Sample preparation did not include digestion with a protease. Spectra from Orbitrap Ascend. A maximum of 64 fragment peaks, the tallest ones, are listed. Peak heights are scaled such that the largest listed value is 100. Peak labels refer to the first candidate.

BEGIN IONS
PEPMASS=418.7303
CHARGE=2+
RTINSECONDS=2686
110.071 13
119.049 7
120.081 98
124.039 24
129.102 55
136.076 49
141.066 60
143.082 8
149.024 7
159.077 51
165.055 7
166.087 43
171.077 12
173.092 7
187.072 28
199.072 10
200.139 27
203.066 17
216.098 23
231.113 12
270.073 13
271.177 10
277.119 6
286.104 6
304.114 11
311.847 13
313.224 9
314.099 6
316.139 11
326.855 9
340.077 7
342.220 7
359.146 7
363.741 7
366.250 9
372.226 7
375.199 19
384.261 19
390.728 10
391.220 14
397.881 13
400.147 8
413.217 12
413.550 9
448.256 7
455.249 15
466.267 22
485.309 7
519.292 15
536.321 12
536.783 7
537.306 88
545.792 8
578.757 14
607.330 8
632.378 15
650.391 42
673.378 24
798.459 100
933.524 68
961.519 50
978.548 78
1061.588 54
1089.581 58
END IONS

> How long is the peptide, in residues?
The peptide has 8 residues.

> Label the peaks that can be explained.
y1 +F: 166.087
y4 +KAT: 466.267
y5 +A: 537.306
y6 +I: 650.391
b2 +GE: 187.072
y4-H2O: 448.256
y5-H2O: 519.292
y6-H2O: 632.378
a2: 159.077
internal-AKA: 271.177
internal-IAK: 313.224
internal-AKAT: 372.226
internal-IAKA: 384.261
imm(F): 120.081

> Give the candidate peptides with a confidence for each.
GEIAKATF
Chance of being right: 98%

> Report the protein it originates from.
Clathrin interactor 1 (CLINT1, Q14677), residues 45 to 52.

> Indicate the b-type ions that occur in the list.
b2.

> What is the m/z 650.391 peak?
m/z 650.391: y6, the last 6 residues (IAKATF), charge 1+.

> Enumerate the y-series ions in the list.
y1, y4, y5 and y6.